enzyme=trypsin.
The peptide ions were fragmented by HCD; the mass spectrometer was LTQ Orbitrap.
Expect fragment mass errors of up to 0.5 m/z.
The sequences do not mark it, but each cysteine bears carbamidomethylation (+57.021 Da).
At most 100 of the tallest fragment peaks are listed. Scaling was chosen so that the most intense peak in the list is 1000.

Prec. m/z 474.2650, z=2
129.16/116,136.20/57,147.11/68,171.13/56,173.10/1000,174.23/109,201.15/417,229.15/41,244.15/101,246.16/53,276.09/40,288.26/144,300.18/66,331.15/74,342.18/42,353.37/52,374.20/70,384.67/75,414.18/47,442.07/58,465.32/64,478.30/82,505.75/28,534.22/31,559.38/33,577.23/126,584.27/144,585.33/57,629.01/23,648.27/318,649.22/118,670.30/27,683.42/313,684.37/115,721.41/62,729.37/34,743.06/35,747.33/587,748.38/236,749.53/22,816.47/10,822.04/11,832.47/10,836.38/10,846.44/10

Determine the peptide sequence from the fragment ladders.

The neutral mass calculated from the precursor m/z 474.2650 and charge 2+ is 946.515 Da.

y series (read from the C-terminus; start 19.018, water plus a proton):
y1 147.11: +128.09 = K/Q
y2 244.15: +97.04 = P
y3 331.15: +87.00 = S
y4 478.30: +147.15 = maybe F, or M(+15.99)
y5 577.23: +98.93 = V
y6 648.27: +71.04 = A
y7 747.33: +99.06 = V
y8 846.44: +99.11 = V
Between the last y ion and the whole peptide (MH+): 101.08 = T

Here is the b series, read from the N-terminus and starting from a proton (1.007):
b2 201.15: +200.14 = perhaps A + E, or L/I + S, or T + V (order unknown)
b3 300.18: +99.03 = V

Putting the steps together: TVVAV[gap 147.15]SP(K/Q). This is not a full sequence.

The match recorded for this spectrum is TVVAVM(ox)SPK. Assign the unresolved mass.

M(ox) weighs 147.035, for the gap of 147.15.
Whole peptide: calculated 946.516 Da, measured 946.515.

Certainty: 99%
Ions assigned: y1 (147.11), y2 (244.15), y3 (331.15), y4 (478.30), y5 (577.23), y6 (648.27), y7 (747.33), y7^2 (374.20), y8 (846.44), b2 (201.15), b3 (300.18), y1-H2O (129.16), y5-H2O (559.38), y7-H2O (729.37), a2 (173.10), parent-H2O^2 (465.32), y6 13C (649.22), y7 13C (748.38)